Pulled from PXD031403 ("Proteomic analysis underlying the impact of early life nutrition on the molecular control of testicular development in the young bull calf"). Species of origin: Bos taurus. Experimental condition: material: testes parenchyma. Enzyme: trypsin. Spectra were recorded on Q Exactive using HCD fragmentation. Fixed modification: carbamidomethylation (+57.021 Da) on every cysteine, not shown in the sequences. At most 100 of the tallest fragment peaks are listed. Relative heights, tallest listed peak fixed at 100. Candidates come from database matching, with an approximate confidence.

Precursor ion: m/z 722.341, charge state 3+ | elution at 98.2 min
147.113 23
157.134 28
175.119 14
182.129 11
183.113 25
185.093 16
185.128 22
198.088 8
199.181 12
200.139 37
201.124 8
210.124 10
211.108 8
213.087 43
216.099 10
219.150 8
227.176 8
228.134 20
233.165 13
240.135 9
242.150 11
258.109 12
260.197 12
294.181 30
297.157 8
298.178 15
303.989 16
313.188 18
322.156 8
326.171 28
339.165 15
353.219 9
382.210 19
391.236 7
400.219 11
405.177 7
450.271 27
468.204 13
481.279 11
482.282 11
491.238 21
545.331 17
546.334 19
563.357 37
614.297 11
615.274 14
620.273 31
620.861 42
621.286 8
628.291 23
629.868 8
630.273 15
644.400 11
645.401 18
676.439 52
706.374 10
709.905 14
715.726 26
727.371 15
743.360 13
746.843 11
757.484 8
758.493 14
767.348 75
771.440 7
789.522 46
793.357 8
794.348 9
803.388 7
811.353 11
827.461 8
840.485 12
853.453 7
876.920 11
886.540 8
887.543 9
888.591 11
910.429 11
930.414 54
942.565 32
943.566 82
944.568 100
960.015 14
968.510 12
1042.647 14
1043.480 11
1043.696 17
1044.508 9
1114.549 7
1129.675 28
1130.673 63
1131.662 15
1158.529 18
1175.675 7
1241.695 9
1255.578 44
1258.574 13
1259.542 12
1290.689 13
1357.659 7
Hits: {"VFNDYTAVPDLYFENAMR": "very high, 99%"}
Molecular formula: C99H141N23O30S; Monoisotopic mass: 2163.9935 Da; Intensity explained: 17%; Bond coverage: 8 of 17
Ion assignments:
* 767.348 = y_6
* 930.414 = y_7
* 1255.578 = y_10
* 620.273 = y_5
* 628.291 = y_10^2
* 491.238 = y_4
* 1158.529 = y_9
* 175.119 = y_1
* 910.429 = b_8
* 811.353 = b_7
* 793.357 = b_7-H2O
* 219.150 = a_2
Probable co-eluting peptide: ALQSVGQIVGEVLK/2 at m/z 720.93, with y_1 147.113, b_2 185.128, y_2 260.197, b_3 313.188, b_4 400.219, y_5 545.331, y_6 644.400, y_7 757.484, y_9 942.565